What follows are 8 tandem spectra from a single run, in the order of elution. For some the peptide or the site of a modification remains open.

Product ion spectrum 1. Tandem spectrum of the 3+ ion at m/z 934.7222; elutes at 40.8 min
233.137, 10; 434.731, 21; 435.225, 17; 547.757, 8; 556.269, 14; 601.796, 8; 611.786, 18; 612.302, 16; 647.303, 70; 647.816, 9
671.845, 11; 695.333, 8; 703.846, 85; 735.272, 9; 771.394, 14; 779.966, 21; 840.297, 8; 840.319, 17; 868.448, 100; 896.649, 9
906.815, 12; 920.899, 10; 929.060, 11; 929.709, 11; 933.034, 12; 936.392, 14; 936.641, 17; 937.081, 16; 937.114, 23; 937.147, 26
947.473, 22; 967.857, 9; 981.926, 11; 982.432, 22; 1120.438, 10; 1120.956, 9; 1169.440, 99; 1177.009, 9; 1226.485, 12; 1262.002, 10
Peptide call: NS[Phospho]PSSSLSPGSGGTDSDSSFPPTPTAER
Match confidence: less likely, 30%
Runners-up: NSPSS[Phospho]SLSPGSGGTDSDSSFPPTPTAER, less likely, 10%; NSPS[Phospho]SSLSPGSGGTDSDSSFPPTPTAER, less likely, 10%; NSPSSSLS[Phospho]PGSGGTDSDSSFPPTPTAER, less likely, 5%
The doubt is over which residue is modified.
Fragment matches under the best match:
233.137, 10 [?]; 434.731, 21 [y8++]; 435.225, 17 [?]; 547.757, 8 [?]; 556.269, 14 [y5-NH3+]; 601.796, 8 [?]; 611.786, 18 [?]; 612.302, 16 [?]; 647.303, 70 [?]; 647.816, 9 [?]
671.845, 11 [?]; 695.333, 8 [?]; 703.846, 85 [?]; 735.272, 9 [b7-H2O+]; 771.394, 14 [y7+]; 779.966, 21 [?]; 840.297, 8 [?]; 840.319, 17 [b8+]; 868.448, 100 [y8+]; 896.649, 9 [?]
906.815, 12 [?]; 920.899, 10 [?]; 929.060, 11 [p-NH3+++]; 929.709, 11 [?]; 933.034, 12 [?]; 936.392, 14 [?]; 936.641, 17 [?]; 937.081, 16 [?]; 937.114, 23 [?]; 937.147, 26 [?]
947.473, 22 [?]; 967.857, 9 [?]; 981.926, 11 [y20++]; 982.432, 22 [y20++ M+1]; 1120.438, 10 [b12-H2O+]; 1120.956, 9 [?]; 1169.440, 99 [?]; 1177.009, 9 [?]; 1226.485, 12 [?]; 1262.002, 10 [?]

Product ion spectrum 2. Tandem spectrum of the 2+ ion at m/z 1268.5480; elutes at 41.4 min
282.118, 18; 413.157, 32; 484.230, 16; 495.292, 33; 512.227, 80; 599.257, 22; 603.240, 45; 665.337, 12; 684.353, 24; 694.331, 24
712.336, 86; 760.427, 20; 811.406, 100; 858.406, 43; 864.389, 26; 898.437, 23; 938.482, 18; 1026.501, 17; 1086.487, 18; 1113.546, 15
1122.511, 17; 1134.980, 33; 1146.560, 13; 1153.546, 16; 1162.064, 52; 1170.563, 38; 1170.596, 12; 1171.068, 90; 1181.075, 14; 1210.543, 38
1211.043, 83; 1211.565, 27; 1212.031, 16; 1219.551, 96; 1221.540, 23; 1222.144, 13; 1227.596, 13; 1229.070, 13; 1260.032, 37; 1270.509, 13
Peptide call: HGSMVSLVSGASGYS[Phospho]ATSTSS[Phospho]FKK
Match confidence: less likely, 30%
Runners-up: HGSMVSLVSGASGYS[Phospho]ATSTS[Phospho]SFKK, less likely, 20%; HGSMVSLVSGASGYS[Phospho]ATS[Phospho]TSSFKK, less likely, 10%; HGSMVSLVSGASGYS[Phospho]ATST[Phospho]SSFKK, less likely, 5%
The doubt is over which residue is modified.
Fragment matches under the best match:
282.118, 18 [b3+]; 413.157, 32 [b4+]; 484.230, 16 [a5+]; 495.292, 33 [?]; 512.227, 80 [b5+]; 599.257, 22 [b6+]; 603.240, 45 [?]; 665.337, 12 [?]; 684.353, 24 [?]; 694.331, 24 [b7-H2O+]
712.336, 86 [b7+]; 760.427, 20 [?]; 811.406, 100 [b8+]; 858.406, 43 [?]; 864.389, 26 [y7+]; 898.437, 23 [b9+]; 938.482, 18 [y9-H3PO4+]; 1026.501, 17 [b11+]; 1086.487, 18 [?]; 1113.546, 15 [b12+]
1122.511, 17 [y22-H3PO4++]; 1134.980, 33 [?]; 1146.560, 13 [?]; 1153.546, 16 [?]; 1162.064, 52 [?]; 1170.563, 38 [b13+]; 1170.596, 12 [?]; 1171.068, 90 [?]; 1181.075, 14 [?]; 1210.543, 38 [?]
1211.043, 83 [?]; 1211.565, 27 [?]; 1212.031, 16 [?]; 1219.551, 96 [p-H3PO4++]; 1221.540, 23 [?]; 1222.144, 13 [?]; 1227.596, 13 [?]; 1229.070, 13 [?]; 1260.032, 37 [p-NH3++]; 1270.509, 13 [?]

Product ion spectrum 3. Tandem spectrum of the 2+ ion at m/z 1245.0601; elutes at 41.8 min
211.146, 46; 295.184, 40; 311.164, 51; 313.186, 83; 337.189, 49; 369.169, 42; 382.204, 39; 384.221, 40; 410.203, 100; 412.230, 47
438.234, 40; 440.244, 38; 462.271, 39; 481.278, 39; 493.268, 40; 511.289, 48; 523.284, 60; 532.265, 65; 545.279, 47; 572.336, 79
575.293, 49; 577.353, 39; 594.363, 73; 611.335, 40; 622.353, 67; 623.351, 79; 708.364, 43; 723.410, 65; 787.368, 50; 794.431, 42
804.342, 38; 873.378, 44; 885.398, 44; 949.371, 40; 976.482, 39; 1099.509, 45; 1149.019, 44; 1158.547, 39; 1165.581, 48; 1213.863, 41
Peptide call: IPGSPAVTAASSNTDM[Oxidation]TYGGLAS[Phospho]PK
Match confidence: highly likely, 90%
Runners-up: none in contention
Fragment matches:
211.146, 46 [b2+]; 295.184, 40 [?]; 311.164, 51 [?]; 313.186, 83 [y3-H3PO4+]; 337.189, 49 [b4-H2O+]; 369.169, 42 [?]; 382.204, 39 [?]; 384.221, 40 [y4-H3PO4+]; 410.203, 100 [internal PGSPA]; 412.230, 47 [?]
438.234, 40 [?]; 440.244, 38 [?]; 462.271, 39 [?]; 481.278, 39 [?]; 493.268, 40 [?]; 511.289, 48 [internal PAVTAA]; 523.284, 60 [b6+]; 532.265, 65 [?]; 545.279, 47 [?]; 572.336, 79 [?]
575.293, 49 [?]; 577.353, 39 [?]; 594.363, 73 [?]; 611.335, 40 [?]; 622.353, 67 [b7+]; 623.351, 79 [?]; 708.364, 43 [?]; 723.410, 65 [b8+]; 787.368, 50 [?]; 794.431, 42 [b9+]
804.342, 38 [?]; 873.378, 44 [?]; 885.398, 44 [y18-H3PO4++]; 949.371, 40 [?]; 976.482, 39 [?]; 1099.509, 45 [?]; 1149.019, 44 [?]; 1158.547, 39 [?]; 1165.581, 48 [?]; 1213.863, 41 [?]

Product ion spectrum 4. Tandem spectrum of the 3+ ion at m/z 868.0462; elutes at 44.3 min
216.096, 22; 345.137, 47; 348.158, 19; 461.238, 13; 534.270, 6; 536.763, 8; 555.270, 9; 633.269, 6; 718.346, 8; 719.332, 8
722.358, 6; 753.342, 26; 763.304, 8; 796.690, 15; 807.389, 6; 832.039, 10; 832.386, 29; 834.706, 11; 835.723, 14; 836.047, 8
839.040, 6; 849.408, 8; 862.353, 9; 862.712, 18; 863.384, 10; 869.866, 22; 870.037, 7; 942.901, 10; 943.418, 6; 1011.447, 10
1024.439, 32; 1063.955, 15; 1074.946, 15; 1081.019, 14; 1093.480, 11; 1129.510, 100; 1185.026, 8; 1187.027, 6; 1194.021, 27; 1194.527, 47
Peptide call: SQEPIYSEEASGPRS[Phospho]PLDMVSSR
Match confidence: about even, 40%
Runners-up: SQEPIYSEEAS[Phospho]GPRSPLDMVSSR, less likely, 5%
The doubt is over which residue is modified.
Fragment matches under the best match:
216.096, 22 [b2+]; 345.137, 47 [b3+]; 348.158, 19 [?]; 461.238, 13 [internal PIYS]; 534.270, 6 [?]; 536.763, 8 [?]; 555.270, 9 [b5+]; 633.269, 6 [?]; 718.346, 8 [b6+]; 719.332, 8 [?]
722.358, 6 [?]; 753.342, 26 [?]; 763.304, 8 [?]; 796.690, 15 [?]; 807.389, 6 [y7+]; 832.039, 10 [?]; 832.386, 29 [?]; 834.706, 11 [?]; 835.723, 14 [?]; 836.047, 8 [?]
839.040, 6 [y22+++]; 849.408, 8 [?]; 862.353, 9 [?]; 862.712, 18 [?]; 863.384, 10 [?]; 869.866, 22 [?]; 870.037, 7 [?]; 942.901, 10 [y17++]; 943.418, 6 [?]; 1011.447, 10 [?]
1024.439, 32 [y18++]; 1063.955, 15 [?]; 1074.946, 15 [?]; 1081.019, 14 [?]; 1093.480, 11 [?]; 1129.510, 100 [y20++]; 1185.026, 8 [y21-H2O++]; 1187.027, 6 [?]; 1194.021, 27 [y21++]; 1194.527, 47 [y21++ M+1]

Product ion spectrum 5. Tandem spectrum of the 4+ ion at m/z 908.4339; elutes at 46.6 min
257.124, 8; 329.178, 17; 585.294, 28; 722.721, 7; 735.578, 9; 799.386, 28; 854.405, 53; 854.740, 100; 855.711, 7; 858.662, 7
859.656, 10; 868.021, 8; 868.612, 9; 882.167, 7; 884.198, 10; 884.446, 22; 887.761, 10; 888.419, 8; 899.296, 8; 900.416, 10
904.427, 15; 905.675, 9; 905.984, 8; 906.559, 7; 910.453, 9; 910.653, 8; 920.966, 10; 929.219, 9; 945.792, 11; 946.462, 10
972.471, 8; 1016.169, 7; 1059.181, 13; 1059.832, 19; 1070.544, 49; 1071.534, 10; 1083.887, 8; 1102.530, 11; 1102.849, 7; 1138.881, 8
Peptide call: SLQQQDVTAVPMS[Phospho]PSSHSPEGRPPPLLPGGPVC[Carbamidomethyl]K
Match confidence: less likely, 30%
Runners-up: SLQQQDVTAVPMSPSSHS[Phospho]PEGRPPPLLPGGPVC[Carbamidomethyl]K, less likely, 15%; SLQQQDVTAVPMSPS[Phospho]SHSPEGRPPPLLPGGPVC[Carbamidomethyl]K, less likely, 5%; SLQQQDVTAVPMSPSS[Phospho]HSPEGRPPPLLPGGPVC[Carbamidomethyl]K, less likely, 5%
The doubt is over which residue is modified.
Fragment matches under the best match:
257.124, 8 [?]; 329.178, 17 [b3+]; 585.294, 28 [b5+]; 722.721, 7 [y21+++]; 735.578, 9 [?]; 799.386, 28 [b7+]; 854.405, 53 [y24+++]; 854.740, 100 [y24+++ M+1]; 855.711, 7 [?]; 858.662, 7 [?]
859.656, 10 [?]; 868.021, 8 [?]; 868.612, 9 [?]; 882.167, 7 [?]; 884.198, 10 [?]; 884.446, 22 [?]; 887.761, 10 [?]; 888.419, 8 [b17-H3PO4++]; 899.296, 8 [?]; 900.416, 10 [?]
904.427, 15 [?]; 905.675, 9 [?]; 905.984, 8 [?]; 906.559, 7 [?]; 910.453, 9 [?]; 910.653, 8 [?]; 920.966, 10 [?]; 929.219, 9 [?]; 945.792, 11 [?]; 946.462, 10 [?]
972.471, 8 [?]; 1016.169, 7 [y29+++]; 1059.181, 13 [?]; 1059.832, 19 [?]; 1070.544, 49 [b10+]; 1071.534, 10 [?]; 1083.887, 8 [?]; 1102.530, 11 [?]; 1102.849, 7 [?]; 1138.881, 8 [?]

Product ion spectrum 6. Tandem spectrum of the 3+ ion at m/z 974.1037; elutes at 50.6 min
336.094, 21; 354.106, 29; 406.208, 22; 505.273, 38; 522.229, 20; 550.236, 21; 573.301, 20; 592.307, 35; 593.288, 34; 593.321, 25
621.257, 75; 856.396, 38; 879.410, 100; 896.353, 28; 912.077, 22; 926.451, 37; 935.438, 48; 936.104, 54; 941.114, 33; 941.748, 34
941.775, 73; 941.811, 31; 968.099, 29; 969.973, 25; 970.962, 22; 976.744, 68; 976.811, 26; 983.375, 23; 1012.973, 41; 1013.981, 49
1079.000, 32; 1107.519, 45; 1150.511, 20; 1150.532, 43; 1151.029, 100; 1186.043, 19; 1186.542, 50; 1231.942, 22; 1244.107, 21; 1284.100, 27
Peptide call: VSS[Phospho]PVASGMSSPSGGSTVSFSHTLPDFSK
Match confidence: about even, 55%
Runners-up: VS[Phospho]SPVASGMSSPSGGSTVSFSHTLPDFSK, less likely, 5%
The doubt is over which residue is modified.
Fragment matches under the best match:
336.094, 21 [b3-H2O+]; 354.106, 29 [b3+]; 406.208, 22 [?]; 505.273, 38 [?]; 522.229, 20 [a5+]; 550.236, 21 [b5+]; 573.301, 20 [?]; 592.307, 35 [?]; 593.288, 34 [y5+]; 593.321, 25 [?]
621.257, 75 [b6+]; 856.396, 38 [y26+++]; 879.410, 100 [?]; 896.353, 28 [b9+]; 912.077, 22 [?]; 926.451, 37 [y8-H2O+]; 935.438, 48 [?]; 936.104, 54 [?]; 941.114, 33 [?]; 941.748, 34 [?]
941.775, 73 [?]; 941.811, 31 [?]; 968.099, 29 [p-H2O+++]; 969.973, 25 [?]; 970.962, 22 [?]; 976.744, 68 [?]; 976.811, 26 [?]; 983.375, 23 [b10+]; 1012.973, 41 [y20++]; 1013.981, 49 [?]
1079.000, 32 [?]; 1107.519, 45 [?]; 1150.511, 20 [?]; 1150.532, 43 [y23++]; 1151.029, 100 [y23++ M+1]; 1186.043, 19 [y24++]; 1186.542, 50 [y24++ M+1]; 1231.942, 22 [?]; 1244.107, 21 [?]; 1284.100, 27 [y26++]

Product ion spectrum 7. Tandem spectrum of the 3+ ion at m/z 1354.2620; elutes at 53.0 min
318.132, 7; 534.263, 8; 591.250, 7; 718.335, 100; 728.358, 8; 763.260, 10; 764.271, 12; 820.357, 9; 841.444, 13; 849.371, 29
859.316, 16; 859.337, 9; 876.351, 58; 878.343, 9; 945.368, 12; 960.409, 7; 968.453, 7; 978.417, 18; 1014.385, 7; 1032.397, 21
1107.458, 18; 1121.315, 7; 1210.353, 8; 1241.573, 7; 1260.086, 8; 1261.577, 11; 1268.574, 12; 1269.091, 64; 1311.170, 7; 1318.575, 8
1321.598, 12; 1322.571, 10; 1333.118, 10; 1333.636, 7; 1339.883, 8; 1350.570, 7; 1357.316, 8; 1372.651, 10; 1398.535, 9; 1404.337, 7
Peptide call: NQM[Oxidation]GDSNISS[Phospho]PGLQPSTQLSNLGSTETLEEMPSGSQDK
Match confidence: about even, 40%
Runners-up: NQM[Oxidation]GDSNIS[Phospho]SPGLQPSTQLSNLGSTETLEEMPSGSQDK, less likely, 10%
The doubt is over which residue is modified.
Fragment matches under the best match:
318.132, 7 [?]; 534.263, 8 [?]; 591.250, 7 [?]; 718.335, 100 [y7+]; 728.358, 8 [?]; 763.260, 10 [b7+]; 764.271, 12 [?]; 820.357, 9 [?]; 841.444, 13 [?]; 849.371, 29 [y8+]
859.316, 16 [b8-NH3+]; 859.337, 9 [?]; 876.351, 58 [b8+]; 878.343, 9 [?]; 945.368, 12 [b9-H2O+]; 960.409, 7 [y9-H2O+]; 968.453, 7 [?]; 978.417, 18 [y9+]; 1014.385, 7 [?]; 1032.397, 21 [b10-H3PO4+]
1107.458, 18 [y10+]; 1121.315, 7 [?]; 1210.353, 8 [?]; 1241.573, 7 [?]; 1260.086, 8 [y24-NH3++]; 1261.577, 11 [?]; 1268.574, 12 [y24++]; 1269.091, 64 [?]; 1311.170, 7 [?]; 1318.575, 8 [?]
1321.598, 12 [y12+]; 1322.571, 10 [?]; 1333.118, 10 [?]; 1333.636, 7 [?]; 1339.883, 8 [?]; 1350.570, 7 [?]; 1357.316, 8 [?]; 1372.651, 10 [?]; 1398.535, 9 [?]; 1404.337, 7 [?]

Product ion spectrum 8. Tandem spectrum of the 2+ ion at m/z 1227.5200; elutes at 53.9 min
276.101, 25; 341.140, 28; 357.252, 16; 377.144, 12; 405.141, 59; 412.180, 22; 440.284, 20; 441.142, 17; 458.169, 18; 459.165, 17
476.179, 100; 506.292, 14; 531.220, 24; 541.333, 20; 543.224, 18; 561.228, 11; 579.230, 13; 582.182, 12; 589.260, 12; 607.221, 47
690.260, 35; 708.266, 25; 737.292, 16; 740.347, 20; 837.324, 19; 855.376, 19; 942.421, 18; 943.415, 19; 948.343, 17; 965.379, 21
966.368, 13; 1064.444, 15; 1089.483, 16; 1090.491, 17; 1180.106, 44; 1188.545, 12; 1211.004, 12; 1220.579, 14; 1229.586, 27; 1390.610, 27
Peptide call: M[Oxidation]QEAMTQEVSDVFSDTTT[Phospho]PIK
Match confidence: almost certain, 98%
Runners-up: none in contention
Fragment matches:
276.101, 25 [b2+]; 341.140, 28 [?]; 357.252, 16 [y3+]; 377.144, 12 [a3+]; 405.141, 59 [b3+]; 412.180, 22 [b4-CH4SO+]; 440.284, 20 [y4-H3PO4+]; 441.142, 17 [?]; 458.169, 18 [b4-H2O+]; 459.165, 17 [?]
476.179, 100 [b4+]; 506.292, 14 [?]; 531.220, 24 [?]; 541.333, 20 [y5-H3PO4+]; 543.224, 18 [b5-CH4SO+]; 561.228, 11 [?]; 579.230, 13 [?]; 582.182, 12 [?]; 589.260, 12 [?]; 607.221, 47 [b5+]
690.260, 35 [b6-H2O+]; 708.266, 25 [b6+]; 737.292, 16 [?]; 740.347, 20 [y6+]; 837.324, 19 [?]; 855.376, 19 [y7+]; 942.421, 18 [y8+]; 943.415, 19 [?]; 948.343, 17 [b8-NH3+]; 965.379, 21 [b8+]
966.368, 13 [?]; 1064.444, 15 [b9+]; 1089.483, 16 [y9+]; 1090.491, 17 [y9+ M+1]; 1180.106, 44 [?]; 1188.545, 12 [y10+]; 1211.004, 12 [?]; 1220.579, 14 [?]; 1229.586, 27 [?]; 1390.610, 27 [y12+]

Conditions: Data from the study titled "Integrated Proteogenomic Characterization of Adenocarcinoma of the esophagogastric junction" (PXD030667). Sample organism: Homo sapiens. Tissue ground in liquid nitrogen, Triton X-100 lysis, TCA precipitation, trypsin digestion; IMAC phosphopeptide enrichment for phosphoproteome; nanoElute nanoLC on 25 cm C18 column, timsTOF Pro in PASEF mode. Digestion protease: trypsin.